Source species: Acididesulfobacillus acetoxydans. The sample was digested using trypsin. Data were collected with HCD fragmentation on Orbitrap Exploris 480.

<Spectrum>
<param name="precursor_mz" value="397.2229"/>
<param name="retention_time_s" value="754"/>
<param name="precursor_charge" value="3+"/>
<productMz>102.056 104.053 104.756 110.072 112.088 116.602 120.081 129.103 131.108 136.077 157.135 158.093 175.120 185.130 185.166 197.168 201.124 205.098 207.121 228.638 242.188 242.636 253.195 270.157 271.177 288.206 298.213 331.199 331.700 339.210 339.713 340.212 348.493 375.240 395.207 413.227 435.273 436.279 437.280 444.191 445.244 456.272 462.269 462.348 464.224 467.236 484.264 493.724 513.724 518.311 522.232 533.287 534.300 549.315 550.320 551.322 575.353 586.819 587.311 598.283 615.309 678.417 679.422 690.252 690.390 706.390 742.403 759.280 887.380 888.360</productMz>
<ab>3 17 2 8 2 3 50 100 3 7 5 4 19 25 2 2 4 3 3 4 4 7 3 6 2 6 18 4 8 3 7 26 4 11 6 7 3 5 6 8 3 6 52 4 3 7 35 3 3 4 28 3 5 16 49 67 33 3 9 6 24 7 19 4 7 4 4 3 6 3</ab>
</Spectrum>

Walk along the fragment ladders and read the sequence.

The precursor has m/z 397.2229 and charge 3+, which gives a neutral mass of 1188.647 Da.

y ions, from the C-terminus, starting at water plus a proton (19.018):
y1 175.120: +156.102 = R
y2 288.206: +113.086 = L/I
y3 375.240: +87.034 = S
y4 462.269: +87.029 = S
y5 575.353: +113.084 = L/I
y6 706.390: +131.037 = M
From the end of the y ladder to the whole peptide (MH+): 483.26 = unidentified residues

Beginning at a proton (1.007), read the b ions from the N-terminus:
b(n) 413.227: +412.220 = unidentified residues
b(n) 484.264: +71.037 = A
b(n) 615.309: +131.045 = M

Partial sequence: [gap 412.220]AMLSSLR. L = Leu or Ile.

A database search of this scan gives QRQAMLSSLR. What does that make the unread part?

Gap 412.220 -> QRQ (412.218)
The peptide's calculated mass is 1188.640 Da.

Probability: 0.99
Interpreted peaks:
  104.05 imm(M)
  112.09 imm(R-NH3)
  158.09 y1-NH3
  175.12 y1
  242.64 b4²⁺
  271.18 y2-NH3
  288.21 y2
  375.24 y3
  413.23 b3
  445.24 y4-NH3
  456.27 a4
  462.27 y4
  467.24 b4-NH3
  484.26 b4
  575.35 y5
  587.31 a5
  598.28 b5-NH3
  615.31 b5
  706.39 y6